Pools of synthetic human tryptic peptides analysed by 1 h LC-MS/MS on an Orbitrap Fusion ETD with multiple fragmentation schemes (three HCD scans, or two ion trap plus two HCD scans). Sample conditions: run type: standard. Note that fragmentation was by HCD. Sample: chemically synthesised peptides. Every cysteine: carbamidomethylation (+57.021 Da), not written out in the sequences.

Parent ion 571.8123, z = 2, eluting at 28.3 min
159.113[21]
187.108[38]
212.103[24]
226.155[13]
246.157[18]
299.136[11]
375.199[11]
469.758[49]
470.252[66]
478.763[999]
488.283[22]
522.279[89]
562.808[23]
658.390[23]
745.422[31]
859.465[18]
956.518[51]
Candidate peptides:
* VSPNSGLLEAR: high
PTMs: none; Chemical formula: C48H83N15O17; Calculated mass: 1141.6091 Da; Share of listed intensity explained: 99%; Bond coverage: 8 of 10; Neutral mass: 1141.610 Da
Fragment assignments:
| m/z | ion |
|---|---|
| 159.113 | a2 |
| 187.108 | b2 |
| 212.103 | int. PN |
| 246.157 | y2 |
| 299.136 | int. SPN |
| 375.199 | y3 |
| 469.758 | y9-H2O(2+) |
| 470.252 | y9-NH3(2+) |
| 478.763 | y9(2+) |
| 488.283 | y4 |
| 522.279 | y10(2+) |
| 562.808 | prec-H2O(2+) |
| 658.390 | y6 |
| 745.422 | y7 |
| 859.465 | y8 |
| 956.518 | y9 |